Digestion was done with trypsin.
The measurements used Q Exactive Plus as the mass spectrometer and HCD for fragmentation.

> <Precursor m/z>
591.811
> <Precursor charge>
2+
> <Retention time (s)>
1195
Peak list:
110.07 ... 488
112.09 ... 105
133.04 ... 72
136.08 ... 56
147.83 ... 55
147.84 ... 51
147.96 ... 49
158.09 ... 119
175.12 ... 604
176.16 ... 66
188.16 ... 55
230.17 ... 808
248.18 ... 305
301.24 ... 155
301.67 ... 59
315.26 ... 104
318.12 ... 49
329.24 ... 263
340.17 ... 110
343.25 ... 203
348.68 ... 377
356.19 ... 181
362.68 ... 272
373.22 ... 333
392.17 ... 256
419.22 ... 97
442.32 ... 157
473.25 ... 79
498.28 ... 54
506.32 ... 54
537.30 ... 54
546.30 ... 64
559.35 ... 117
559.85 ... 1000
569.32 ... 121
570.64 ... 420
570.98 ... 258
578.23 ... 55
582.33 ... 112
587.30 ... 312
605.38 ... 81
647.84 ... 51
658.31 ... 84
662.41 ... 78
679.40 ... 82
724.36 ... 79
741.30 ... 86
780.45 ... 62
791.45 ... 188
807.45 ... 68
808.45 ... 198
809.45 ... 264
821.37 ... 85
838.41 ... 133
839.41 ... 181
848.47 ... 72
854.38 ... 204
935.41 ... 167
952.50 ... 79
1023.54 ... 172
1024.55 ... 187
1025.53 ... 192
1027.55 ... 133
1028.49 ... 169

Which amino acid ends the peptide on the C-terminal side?
The residue is arginine (R).

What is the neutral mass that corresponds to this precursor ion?
Using (m/z − 1.00728) × 2, the mass is 1181.607 Da.

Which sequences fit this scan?
1) (+229.16)-VIYGEGC(+57.02)R	0.99

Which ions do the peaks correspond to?
- 112.09: R-NH3 immonium
- 133.04: C(cam) immonium
- 136.08: Y immonium
- 158.09: y1-NH3
- 175.12: y1
- 230.17: tag ion
- 301.24: a1
- 318.12: y2-NH3
- 329.24: b1
- 392.17: y3
- 442.32: b2
- 578.23: y5
- 605.38: b3
- 662.41: b4
- 741.30: y6
- 791.45: b5
- 848.47: b6
- 854.38: y7

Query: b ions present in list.
b1, b2, b3, b4, b5 and b6.